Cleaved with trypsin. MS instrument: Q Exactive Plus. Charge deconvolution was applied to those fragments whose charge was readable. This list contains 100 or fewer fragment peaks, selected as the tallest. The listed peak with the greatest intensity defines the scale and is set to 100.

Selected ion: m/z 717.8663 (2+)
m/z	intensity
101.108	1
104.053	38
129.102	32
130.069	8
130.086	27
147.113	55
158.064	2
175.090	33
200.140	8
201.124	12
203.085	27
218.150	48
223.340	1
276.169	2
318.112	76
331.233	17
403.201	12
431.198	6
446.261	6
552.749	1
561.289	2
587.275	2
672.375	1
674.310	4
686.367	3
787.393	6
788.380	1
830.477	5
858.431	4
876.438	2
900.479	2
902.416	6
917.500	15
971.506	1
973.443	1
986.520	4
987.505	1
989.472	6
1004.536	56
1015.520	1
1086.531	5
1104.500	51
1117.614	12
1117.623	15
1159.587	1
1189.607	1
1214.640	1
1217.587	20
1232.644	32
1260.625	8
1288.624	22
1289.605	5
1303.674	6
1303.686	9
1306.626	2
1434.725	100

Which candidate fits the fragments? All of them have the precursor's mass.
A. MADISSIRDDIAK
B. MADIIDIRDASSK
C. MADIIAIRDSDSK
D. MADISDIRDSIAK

A (MADISSIRDDIAK). The number of matched b and y ions is 19 for A, 9 for B, 9 for C and 15 for D.

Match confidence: 99%
Peaks accounted for: 101.108 (K immonium), 104.053 (M immonium), 129.102 (y1-H2O), 130.086 (y1-NH3), 147.113 (y1), 175.090 (a2), 200.140 (y2-H2O), 201.124 (y2-NH3), 203.085 (b2), 218.150 (y2), 318.112 (b3), 331.233 (y3), 403.201 (a4), 431.198 (b4), 446.261 (y4), 552.749 (b10^2), 561.289 (y5), 830.477 (y7), 900.479 (y8-NH3), 917.500 (y8), 986.520 (y9-H2O), 987.505 (y9-NH3), 989.472 (b9), 1004.536 (y9), 1104.500 (b10), 1117.623 (y10), 1214.640 (y11-H2O), 1217.587 (b11), 1232.644 (y11), 1260.625 (a12), 1288.624 (b12), 1303.686 (y12), 1434.725 (precursor)